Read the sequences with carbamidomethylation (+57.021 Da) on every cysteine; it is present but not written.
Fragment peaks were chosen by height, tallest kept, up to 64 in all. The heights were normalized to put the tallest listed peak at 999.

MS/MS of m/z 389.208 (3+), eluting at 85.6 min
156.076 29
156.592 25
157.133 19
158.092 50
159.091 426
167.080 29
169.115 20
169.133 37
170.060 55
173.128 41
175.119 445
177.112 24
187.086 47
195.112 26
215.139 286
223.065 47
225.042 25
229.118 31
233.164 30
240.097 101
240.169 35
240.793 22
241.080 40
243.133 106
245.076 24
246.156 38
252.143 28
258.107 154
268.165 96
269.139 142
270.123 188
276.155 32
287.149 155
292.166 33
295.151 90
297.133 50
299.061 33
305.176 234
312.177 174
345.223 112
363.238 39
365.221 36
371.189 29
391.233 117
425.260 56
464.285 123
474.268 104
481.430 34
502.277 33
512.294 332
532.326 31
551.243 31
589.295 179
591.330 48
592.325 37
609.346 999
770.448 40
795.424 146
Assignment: IEQWPSIHR (99%)
Share of listed intensity explained: 62%
Cleavages seen: 7 of 8
Protein: Ribonuclease R (rnr, Q9HUM7)
Protein positions: 200-208
Protein's organism: Pseudomonas aeruginosa
Stretches of unproven order: I1-E2
Matched peaks:
| m/z | ion |
|---|---|
| 175.12 | y1 |
| 312.18 | y2 |
| 156.59 | y2(2+) |
| 425.26 | y3 |
| 512.29 | y4 |
| 609.35 | y5 |
| 305.18 | y5(2+) |
| 795.42 | y6 |
| 243.13 | b2 |
| 371.19 | b3 |
| 158.09 | y1-17 |
| 295.15 | y2-17 |
| 591.33 | y5-18 |
| 215.14 | a2 |
| 240.10 | EQ-18 internal |
| 258.11 | EQ internal |
| 159.09 | Imm-W |

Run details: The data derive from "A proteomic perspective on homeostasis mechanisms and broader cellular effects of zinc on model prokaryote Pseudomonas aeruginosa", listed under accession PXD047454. The sample comes from Pseudomonas aeruginosa PAO1. Sample conditions: material: cells; medium: M9 minimal medium; time: 16 h (mid-log phase). Proteins were digested with trypsin. Data acquired on Q Exactive.